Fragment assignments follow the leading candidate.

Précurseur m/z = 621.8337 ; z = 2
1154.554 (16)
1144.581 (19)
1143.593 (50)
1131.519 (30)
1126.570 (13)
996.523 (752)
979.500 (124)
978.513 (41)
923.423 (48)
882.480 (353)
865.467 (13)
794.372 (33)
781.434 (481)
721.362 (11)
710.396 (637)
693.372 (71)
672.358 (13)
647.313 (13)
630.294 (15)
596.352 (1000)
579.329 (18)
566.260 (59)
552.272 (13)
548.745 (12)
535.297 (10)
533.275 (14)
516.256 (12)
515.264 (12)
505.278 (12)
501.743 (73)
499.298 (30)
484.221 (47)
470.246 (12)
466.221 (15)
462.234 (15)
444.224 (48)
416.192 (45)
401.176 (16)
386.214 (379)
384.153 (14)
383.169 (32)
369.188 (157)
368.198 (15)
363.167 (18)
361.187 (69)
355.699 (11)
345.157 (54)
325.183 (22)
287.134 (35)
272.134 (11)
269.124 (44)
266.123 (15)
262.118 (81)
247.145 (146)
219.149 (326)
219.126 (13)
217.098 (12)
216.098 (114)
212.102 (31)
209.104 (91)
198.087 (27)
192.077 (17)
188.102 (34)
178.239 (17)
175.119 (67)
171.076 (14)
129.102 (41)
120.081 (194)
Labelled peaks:
imm(F) 120.081
y1 175.119
NT-28 internal 188.102
NT-18 internal 198.087
NP internal 212.102
NT internal 216.098
a2 219.149
b2 247.145
FN internal 262.118
NTA-18 internal 269.124
y2-17 272.134
NTA internal 287.134
FNT-18 internal 345.157
y6^2+ 355.699
b3 361.187
FNT internal 363.167
y3-17 369.188
y3 386.214
NTAN internal 401.176
b4-18 444.224
b4 462.234
y4 499.298
a5 505.278
b5-18 515.264
b5 533.275
y5-17 579.329
y5 596.352
b6-17 630.294
b6 647.313
y6-17 693.372
y6 710.396
y7 781.434
y8 882.480
y9-18 978.513
y9-17 979.500
y9 996.523
y10-17 1126.570
y10 1143.593
Assignment: VFNTANPLPNR
Certainty: confident, 99%
Alternative assignments: none
Elemental formula: C55H87N17O16
Error: +0.9 ppm
Backbone bonds with an ion: 9 of 10
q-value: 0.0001
Species: Trichoplusia ni
Measured neutral mass: 1241.653 Da
Order taken from the database: P9-N10

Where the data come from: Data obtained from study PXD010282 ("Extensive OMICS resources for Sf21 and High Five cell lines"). Organisms in this study: Spodoptera frugiperda and Trichoplusia ni. Cell pellets lysed by sonication in RapiGest, reduced/alkylated, TCA precipitated, LysC/trypsin digested, HLB desalted, offline high-pH RP fractionation into 10 pooled fractions; nanoLC-MS/MS DDA HCD on Orbitrap Fusion Lumos. Sample details: strain: High Five; material: cells; extract: tryptic peptides, high pH reversed-phase prefractionated; method: MaxQuant Andromeda peak list, HCD FTMS. The sample was digested using trypsin. Note that fragments of known charge are reported as if singly charged.